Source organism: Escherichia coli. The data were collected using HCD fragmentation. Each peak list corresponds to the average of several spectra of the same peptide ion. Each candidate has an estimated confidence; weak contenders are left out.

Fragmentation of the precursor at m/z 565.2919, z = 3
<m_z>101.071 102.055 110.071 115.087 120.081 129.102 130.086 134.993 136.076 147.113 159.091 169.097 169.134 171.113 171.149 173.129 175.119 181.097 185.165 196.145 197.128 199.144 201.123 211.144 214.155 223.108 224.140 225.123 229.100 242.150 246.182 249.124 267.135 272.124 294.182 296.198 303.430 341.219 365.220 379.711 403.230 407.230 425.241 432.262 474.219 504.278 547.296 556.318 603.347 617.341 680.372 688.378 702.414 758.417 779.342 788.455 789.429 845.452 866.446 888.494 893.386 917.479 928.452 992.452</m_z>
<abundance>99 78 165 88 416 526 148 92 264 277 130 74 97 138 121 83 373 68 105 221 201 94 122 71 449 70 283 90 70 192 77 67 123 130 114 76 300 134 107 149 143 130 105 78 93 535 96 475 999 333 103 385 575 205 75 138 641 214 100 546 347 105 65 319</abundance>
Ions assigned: 175.119 y1+ | 403.230 y3+ | 504.278 y4+ | 603.347 y5+ | 702.414 y6+ | 779.342 b7+ | 893.386 b8+ | 992.452 b9+ | 928.452 b9-CH4SO+
Match: KLGM[+15.9949]SMDNVVVTLDR (0.50) / KLGMSM[+15.9949]DNVVVTLDR (0.50)
Same sequence; the site is what is uncertain.
Organism: Escherichia coli